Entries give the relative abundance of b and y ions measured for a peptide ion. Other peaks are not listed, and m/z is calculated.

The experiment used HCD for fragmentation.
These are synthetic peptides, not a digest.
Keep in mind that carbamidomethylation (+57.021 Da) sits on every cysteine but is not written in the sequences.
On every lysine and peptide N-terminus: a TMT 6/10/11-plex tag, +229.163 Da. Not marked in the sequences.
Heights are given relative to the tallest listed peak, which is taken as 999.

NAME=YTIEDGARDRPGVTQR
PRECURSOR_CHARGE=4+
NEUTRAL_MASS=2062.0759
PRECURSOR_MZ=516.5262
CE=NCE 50
mz Relative annotation
175.119 999 y1+
303.178 190 y2+
329.188 50 y6++
393.234 809 b1+
404.225 300 y3+
404.890 100 y11+++
407.238 200 y7++
443.232 60 y12+++
464.752 140 y8++
494.281 729 b2+
503.294 130 y4+
560.315 220 y5+
568.301 60 b8++
607.365 140 b3+
625.814 40 b9++
657.368 509 y6+
736.408 130 b4+
851.435 130 b5+

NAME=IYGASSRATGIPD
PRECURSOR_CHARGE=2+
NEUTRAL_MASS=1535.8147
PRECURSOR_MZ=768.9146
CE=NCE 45
mz Relative annotation
231.098 999 y2+
343.254 629 b1+
344.182 10 y3+
482.774 70 b7++
506.318 190 b2+
563.339 240 b3+
568.817 20 b9++
597.327 60 b10++
634.376 330 b4+
721.408 190 b5+
729.389 30 y7+
808.440 90 b6+
903.453 20 y9+
974.490 10 y10+
1031.512 40 y11+
1193.648 20 b10+
1194.575 80 y12+

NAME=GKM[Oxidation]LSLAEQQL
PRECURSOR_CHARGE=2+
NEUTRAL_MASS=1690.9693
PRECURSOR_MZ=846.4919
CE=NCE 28
mz Relative annotation
132.102 20 y1+
260.160 160 y2+
388.219 70 y3+
496.304 70 b5++
517.262 20 y4+
552.846 190 b6++
588.365 200 b7++
644.450 30 b2+
652.886 450 b8++
701.383 20 y6+
716.915 809 b9++
780.945 999 b10++
788.415 10 y7+
791.485 50 b3+
904.569 40 b4+
991.601 40 b5+
1104.685 60 b6+
1175.722 70 b7+
1304.765 110 b8+
1405.792 10 y10+
1432.823 60 b9+

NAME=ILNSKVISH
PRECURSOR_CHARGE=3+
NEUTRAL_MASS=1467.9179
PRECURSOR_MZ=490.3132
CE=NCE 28
mz Relative annotation
156.077 440 y1+
243.109 300 y2+
343.254 40 b1+
356.193 50 y3+
455.261 10 y4+
456.338 20 b2+
507.839 360 b5++
557.373 699 b6++
563.843 20 y8++
570.381 20 b3+
613.915 999 b7++
657.431 979 b8++